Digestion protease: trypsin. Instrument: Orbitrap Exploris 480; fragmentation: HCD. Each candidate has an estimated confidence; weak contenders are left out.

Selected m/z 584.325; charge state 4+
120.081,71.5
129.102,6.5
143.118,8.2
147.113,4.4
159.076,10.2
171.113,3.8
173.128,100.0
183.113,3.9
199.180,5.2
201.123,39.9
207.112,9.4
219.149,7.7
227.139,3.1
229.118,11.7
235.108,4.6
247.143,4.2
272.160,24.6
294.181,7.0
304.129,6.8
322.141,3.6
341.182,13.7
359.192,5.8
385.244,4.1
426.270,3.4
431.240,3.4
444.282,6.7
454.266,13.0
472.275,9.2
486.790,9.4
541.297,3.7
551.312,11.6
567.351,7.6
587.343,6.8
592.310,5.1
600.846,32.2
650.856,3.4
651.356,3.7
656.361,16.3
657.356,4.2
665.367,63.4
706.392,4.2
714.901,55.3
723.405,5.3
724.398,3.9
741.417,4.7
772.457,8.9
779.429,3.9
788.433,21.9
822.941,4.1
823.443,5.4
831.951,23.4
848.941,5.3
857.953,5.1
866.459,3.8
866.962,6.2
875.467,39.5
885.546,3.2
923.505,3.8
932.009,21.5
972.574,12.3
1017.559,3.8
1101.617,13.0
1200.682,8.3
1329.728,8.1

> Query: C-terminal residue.
Lysine (K).

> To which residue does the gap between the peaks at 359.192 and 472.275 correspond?
The residue matching the gap of 113.083 is leucine or isoleucine (L/I), residue mass 113.084.

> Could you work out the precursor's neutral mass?
It comes to 2333.271 Da, via (m/z − 1.00728) × 4.

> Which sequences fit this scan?
  SLTGLLSSFVEVESIK[Carbamidomethyl]RHFK | 85%
  something unlisted | 15%

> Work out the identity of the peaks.
120.081	imm. F
129.102	y1-H2O
143.118	internal GL-CO
147.113	y1
159.076	internal TG
171.113	internal GL
173.128	a2
183.113	b2-H2O
201.123	b2
207.112	internal SF-CO
219.149	internal FV-CO
229.118	internal VE
235.108	internal SF
247.143	internal FV
272.160	internal LTG
294.181	y2
304.129	internal SSF-H2O
322.141	internal SSF
341.182	b4-H2O
359.192	b4
385.244	internal LTGL
431.240	y3
444.282	a5
454.266	b5-H2O
472.275	b5
486.790	y7^2
551.312	y8^2
567.351	b6-H2O
587.343	y4
600.846	y9^2
656.361	y10-H2O^2
665.367	y10^2
706.392	y11-NH3^2
714.901	y11^2
741.417	b8-H2O
772.457	y5
779.429	y12-H2O^2
788.433	y12^2
822.941	y13-H2O^2
823.443	y13-NH3^2
831.951	y13^2
866.459	y14-H2O^2
866.962	y14-NH3^2
875.467	y14^2
885.546	y6
932.009	y15^2
972.574	y7
1101.617	y8
1200.682	y9
1329.728	y10

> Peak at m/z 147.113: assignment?
The signal at m/z 147.113 corresponds to y1, namely the last residue (K), charge 1+.